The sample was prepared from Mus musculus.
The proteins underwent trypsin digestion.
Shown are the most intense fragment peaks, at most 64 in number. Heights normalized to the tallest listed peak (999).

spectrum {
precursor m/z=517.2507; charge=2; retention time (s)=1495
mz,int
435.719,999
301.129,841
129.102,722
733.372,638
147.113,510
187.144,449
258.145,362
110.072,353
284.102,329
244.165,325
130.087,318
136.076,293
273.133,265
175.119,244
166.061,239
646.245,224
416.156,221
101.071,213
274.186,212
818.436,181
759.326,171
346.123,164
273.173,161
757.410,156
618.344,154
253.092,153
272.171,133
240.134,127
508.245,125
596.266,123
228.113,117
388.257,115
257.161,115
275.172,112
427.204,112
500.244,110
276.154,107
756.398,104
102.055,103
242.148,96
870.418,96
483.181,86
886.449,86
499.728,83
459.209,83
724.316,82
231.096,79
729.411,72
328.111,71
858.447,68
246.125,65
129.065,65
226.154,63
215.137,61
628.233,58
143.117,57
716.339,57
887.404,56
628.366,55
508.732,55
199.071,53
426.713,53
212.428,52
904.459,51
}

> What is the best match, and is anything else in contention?
1) YHDTELQK (prob. 99%)

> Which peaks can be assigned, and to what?
101.071 imm(Q), 102.055 imm(E), 110.072 imm(H), 129.102 y1-H2O, 130.087 y1-NH3, 136.076 imm(Y), 147.113 y1, 231.096 internal TE, 242.148 internal LQ, 253.092 internal HD, 257.161 y2-H2O, 258.145 y2-NH3, 273.133 a2, 275.172 y2, 301.129 b2, 328.111 internal DTE-H2O, 346.123 internal DTE, 388.257 y3, 416.156 b3, 426.713 y7-H2O++, 427.204 y7-NH3++, 435.719 y7++, 459.209 internal DTEL, 483.181 internal HDTE, 508.245 p-H2O++, 508.732 p-NH3++, 618.344 y5, 628.233 b5-H2O, 646.245 b5, 716.339 y6-NH3, 733.372 y6, 759.326 b6